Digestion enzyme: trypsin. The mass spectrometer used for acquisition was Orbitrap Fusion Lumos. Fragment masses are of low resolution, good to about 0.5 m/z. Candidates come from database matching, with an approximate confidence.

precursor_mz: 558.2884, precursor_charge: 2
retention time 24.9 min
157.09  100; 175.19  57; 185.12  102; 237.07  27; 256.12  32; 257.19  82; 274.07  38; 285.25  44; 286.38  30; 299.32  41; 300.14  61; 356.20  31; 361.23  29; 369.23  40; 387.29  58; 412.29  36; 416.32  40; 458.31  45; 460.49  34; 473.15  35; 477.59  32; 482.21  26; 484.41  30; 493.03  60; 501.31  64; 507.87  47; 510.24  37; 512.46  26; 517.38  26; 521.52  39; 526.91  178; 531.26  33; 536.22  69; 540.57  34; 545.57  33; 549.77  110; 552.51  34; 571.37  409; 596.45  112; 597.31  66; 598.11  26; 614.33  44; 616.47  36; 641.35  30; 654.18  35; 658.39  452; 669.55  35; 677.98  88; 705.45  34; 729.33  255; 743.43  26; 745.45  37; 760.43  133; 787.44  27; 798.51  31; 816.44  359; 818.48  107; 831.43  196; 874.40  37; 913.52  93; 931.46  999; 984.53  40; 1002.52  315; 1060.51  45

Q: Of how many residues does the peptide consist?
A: Peptide length = 11 residues.

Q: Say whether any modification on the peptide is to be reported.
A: No, there is none to report.

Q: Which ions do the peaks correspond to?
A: y1 175.19 | y3 361.23 | y5 571.37 | y6 658.39 | y7 729.33 | y8 816.44 | y9 931.46 | y10 1002.52 | b2 185.12 | b3 300.14 | b4 387.29 | b5 458.31 | y6-17 641.35 | y10-18 984.53 | b4-18 369.23 | a7 614.33 | y1-18 or a2 157.09 | a10 or y9-18 913.52

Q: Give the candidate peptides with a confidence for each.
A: {"LADSASPIADR": "99%"}

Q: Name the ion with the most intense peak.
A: That peak, m/z 931.46, is y9: the last 9 residues (DSASPIADR), charge 1+.

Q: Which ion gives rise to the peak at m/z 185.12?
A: It is b2 at m/z 185.12: the first 2 residues (LA), charge 1+.